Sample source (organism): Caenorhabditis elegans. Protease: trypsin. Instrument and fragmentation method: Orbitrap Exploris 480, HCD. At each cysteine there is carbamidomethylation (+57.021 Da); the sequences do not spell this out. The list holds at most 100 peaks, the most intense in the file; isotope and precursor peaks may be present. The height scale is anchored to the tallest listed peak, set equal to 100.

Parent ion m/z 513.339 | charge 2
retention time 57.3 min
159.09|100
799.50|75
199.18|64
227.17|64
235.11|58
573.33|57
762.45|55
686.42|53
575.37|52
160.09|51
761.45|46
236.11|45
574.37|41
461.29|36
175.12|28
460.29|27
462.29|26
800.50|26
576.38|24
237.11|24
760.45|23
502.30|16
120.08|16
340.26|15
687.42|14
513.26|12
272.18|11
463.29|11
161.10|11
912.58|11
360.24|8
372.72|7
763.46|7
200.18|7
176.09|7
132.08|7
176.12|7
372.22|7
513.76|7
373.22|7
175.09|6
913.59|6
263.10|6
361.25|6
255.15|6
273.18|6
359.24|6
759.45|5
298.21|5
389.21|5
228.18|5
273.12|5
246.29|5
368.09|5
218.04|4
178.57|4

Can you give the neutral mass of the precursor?
By the relation M = (m/z − 1.00728) × 2, M is 1024.663 Da.

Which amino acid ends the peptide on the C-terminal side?
Arginine, symbol R.

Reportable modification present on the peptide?
No modifications to list.

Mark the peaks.
799.50 → y7
199.18 → a2
227.17 → b2
573.33 → y5
686.42 → y6
175.12 → y1
800.50 → y7 13C
502.30 → y4
340.26 → b3
687.42 → y6 13C
912.58 → y8
200.18 → a2 13C
176.12 → y1 13C
298.21 → LIA internal
389.21 → y3
228.18 → b2 13C
273.12 → y2-NH3

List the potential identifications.
1. ILLIALVDR, very high

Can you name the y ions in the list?
y1, y3, y4, y5, y6, y7 and y8.

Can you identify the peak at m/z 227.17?
mz=227.17; ion=b2; description=the first 2 residues (IL), charge 1+

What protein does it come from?
Vacuolar protein sorting-associated protein 35 (F59G1.3, A1X3T7), residues 318 to 326 (other genes whose proteins hold it: 1).

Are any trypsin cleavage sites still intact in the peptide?
None present.